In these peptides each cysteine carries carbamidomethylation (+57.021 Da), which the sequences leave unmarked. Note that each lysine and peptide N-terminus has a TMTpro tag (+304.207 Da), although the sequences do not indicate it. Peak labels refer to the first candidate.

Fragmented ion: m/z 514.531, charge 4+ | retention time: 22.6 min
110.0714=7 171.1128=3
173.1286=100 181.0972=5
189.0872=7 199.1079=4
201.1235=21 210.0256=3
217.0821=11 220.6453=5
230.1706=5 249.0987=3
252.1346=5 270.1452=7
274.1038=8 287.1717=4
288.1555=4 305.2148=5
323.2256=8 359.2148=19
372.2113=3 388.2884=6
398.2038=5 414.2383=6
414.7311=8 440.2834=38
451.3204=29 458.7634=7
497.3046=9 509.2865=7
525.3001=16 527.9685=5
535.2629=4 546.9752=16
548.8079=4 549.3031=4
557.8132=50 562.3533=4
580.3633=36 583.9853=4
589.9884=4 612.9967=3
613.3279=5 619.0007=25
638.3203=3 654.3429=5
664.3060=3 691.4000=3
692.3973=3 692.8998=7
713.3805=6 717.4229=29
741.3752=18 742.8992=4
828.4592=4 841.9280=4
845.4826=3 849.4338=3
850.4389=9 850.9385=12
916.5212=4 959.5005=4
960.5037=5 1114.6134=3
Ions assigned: 451.3204 is y1+ | 580.3633 is y2+ | 717.4229 is y3+ | 359.2148 is y3++ | 845.4826 is y4+ | 916.5212 is y5+ | 458.7634 is y5++ | 509.2865 is y6++ | 1114.6134 is y7+ | 557.8132 is y7++ | 372.2113 is y7+++ | 562.3533 is y2-H2O+ | 828.4592 is y4-NH3+ | 414.2383 is y4-H2O++ | 414.7311 is y4-NH3++ | 548.8079 is y7-H2O++ | 549.3031 is y7-NH3++ | 252.1346 is internal PTA-H2O | 270.1452 is internal PTA | 274.1038 is internal SEG | 398.2038 is internal PTAQ | 535.2629 is internal PTAQH | 664.3060 is internal PTAQHE | 110.0714 is imm(H) | 305.2148 is cleaved tag
Sequence: SLSEGYPTAQHEK (confidence 0.99)
PTMs: only the fixed ones
Monoisotopic mass: 2054.0930 Da
From protein: Very long-chain specific acyl-CoA dehydrogenase, mitochondrial (Acadvl, P50544)
Position in protein: 589-601
Species: Mus musculus
Observed mass: 2054.095 Da

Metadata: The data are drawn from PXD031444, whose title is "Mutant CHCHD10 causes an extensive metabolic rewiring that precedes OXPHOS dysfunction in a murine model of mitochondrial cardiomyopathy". Sampled organism(s): Mus musculus. Recorded for this sample: material: heart. Protein cleavage by trypsin. Spectra from Orbitrap Fusion Lumos, fragmentation method HCD.